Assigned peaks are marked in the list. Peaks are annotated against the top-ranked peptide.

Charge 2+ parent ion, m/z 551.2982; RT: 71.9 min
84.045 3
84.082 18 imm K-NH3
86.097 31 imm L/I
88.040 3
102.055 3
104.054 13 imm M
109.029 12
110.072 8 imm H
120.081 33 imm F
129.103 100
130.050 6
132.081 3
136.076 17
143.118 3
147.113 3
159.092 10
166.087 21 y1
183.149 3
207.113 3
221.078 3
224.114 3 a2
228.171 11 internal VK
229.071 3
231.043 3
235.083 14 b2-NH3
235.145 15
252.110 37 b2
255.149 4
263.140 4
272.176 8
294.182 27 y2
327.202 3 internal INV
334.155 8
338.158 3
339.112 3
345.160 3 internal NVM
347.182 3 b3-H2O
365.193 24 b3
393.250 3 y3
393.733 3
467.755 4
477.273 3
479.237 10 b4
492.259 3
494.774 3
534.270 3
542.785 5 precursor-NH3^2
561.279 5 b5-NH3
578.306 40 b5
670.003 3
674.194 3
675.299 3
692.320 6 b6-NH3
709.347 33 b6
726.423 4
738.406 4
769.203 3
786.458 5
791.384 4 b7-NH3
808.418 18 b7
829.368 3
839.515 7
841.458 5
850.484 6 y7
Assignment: NHINVMVKF
Conf.: confident
Mods: none; Elemental formula: C50H80N14O12S; Theoretical neutral mass: 1100.5801 Da; Mass error: +1.6 ppm; Matched intensity: 58%; Protein: Interferon alpha/beta receptor 2 (IFNAR2, P48551); Residues: 146-154; Neutral mass: 1100.582 Da

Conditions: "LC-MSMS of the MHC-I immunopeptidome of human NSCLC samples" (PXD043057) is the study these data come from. The sample was obtained from Homo sapiens. Conditions of this sample: material: lung tumor tissue; clinical group: non-small cell lung carcinoma; extract: MHC class I immunoprecipitation (W6/32), eluted peptides. Note that the peptides were measured with no protease digestion. The peptides were measured on orbitrap.